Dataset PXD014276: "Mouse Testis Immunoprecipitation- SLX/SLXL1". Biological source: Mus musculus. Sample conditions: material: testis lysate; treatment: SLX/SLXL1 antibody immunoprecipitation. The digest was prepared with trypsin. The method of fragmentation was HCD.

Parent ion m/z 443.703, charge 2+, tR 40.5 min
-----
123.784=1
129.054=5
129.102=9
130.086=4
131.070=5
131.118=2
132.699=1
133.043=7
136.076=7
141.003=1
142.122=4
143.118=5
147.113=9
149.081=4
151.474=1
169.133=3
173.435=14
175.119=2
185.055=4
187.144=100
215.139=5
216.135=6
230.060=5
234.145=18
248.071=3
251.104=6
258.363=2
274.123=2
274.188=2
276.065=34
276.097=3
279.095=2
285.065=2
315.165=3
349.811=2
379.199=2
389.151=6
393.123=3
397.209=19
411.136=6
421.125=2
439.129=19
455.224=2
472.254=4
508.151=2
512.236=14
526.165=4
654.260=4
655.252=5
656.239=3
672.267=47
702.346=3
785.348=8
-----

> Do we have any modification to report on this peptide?
Affirmative: carbamidomethylation on C3.

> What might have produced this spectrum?
TLC(cam)DYSK
Reliability: 0.99

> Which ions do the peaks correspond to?
y1 (147.11), y2 (234.15), y3 (397.21), y4 (512.24), y5 (672.27), y6 (785.35), b2 (215.14), y1-H2O (129.10), y1-NH3 (130.09), y2-H2O (216.14), y3-H2O (379.20), y5-H2O (654.26), a2 (187.14), internal C(cam)D-CO (248.07), internal YS (251.10), internal LC(cam) (274.12), internal C(cam)D (276.07), internal LC(cam)D (389.15), internal C(cam)DY (439.13), Imm-C(cam) (133.04), Imm-Y (136.08)